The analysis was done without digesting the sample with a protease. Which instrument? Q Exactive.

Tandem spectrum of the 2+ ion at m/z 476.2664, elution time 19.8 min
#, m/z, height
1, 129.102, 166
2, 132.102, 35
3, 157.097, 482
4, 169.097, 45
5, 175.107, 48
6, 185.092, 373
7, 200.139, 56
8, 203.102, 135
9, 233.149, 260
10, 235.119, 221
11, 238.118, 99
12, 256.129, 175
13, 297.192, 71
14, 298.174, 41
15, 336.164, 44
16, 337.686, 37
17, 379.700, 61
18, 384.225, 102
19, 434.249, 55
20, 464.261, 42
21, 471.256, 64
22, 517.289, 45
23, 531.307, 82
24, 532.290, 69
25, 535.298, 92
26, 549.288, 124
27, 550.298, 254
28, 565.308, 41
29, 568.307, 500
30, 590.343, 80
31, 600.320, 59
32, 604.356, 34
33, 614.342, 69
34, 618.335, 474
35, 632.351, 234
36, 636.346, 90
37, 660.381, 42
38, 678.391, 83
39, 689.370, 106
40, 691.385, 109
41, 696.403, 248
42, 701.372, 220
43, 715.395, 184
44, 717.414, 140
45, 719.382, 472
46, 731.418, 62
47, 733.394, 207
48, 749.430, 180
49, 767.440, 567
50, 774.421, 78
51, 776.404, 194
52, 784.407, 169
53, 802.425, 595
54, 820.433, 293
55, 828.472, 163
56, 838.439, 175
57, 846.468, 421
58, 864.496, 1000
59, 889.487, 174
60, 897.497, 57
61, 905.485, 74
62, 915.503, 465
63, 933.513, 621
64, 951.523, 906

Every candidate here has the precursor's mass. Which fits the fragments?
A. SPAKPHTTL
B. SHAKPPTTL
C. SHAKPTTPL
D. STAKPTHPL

A.

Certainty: almost certain
Matched peaks: 132.10 [y1], 157.10 [a2], 169.10 [int PA], 175.11 [int TT-CO], 185.09 [b2], 200.14 [int AK], 203.10 [int TT], 233.15 [y2], 235.12 [int PH], 238.12 [b3-H2O], 256.13 [b3], 297.19 [int PAK], 336.16 [int PHT], 384.23 [b4], 434.25 [int AKPH], 464.26 [int KPHT], 471.26 [y4], 531.31 [int PAKPH], 550.30 [y5-H2O], 568.31 [y5], 590.34 [a6], 600.32 [b6-H2O], 618.34 [b6], 632.35 [int PAKPHT], 678.39 [y6-H2O], 691.39 [a7], 696.40 [y6], 701.37 [b7-H2O], 719.38 [b7], 749.43 [y7-H2O], 767.44 [y7], 802.43 [b8-H2O], 820.43 [b8], 864.50 [y8], 951.52 [prec]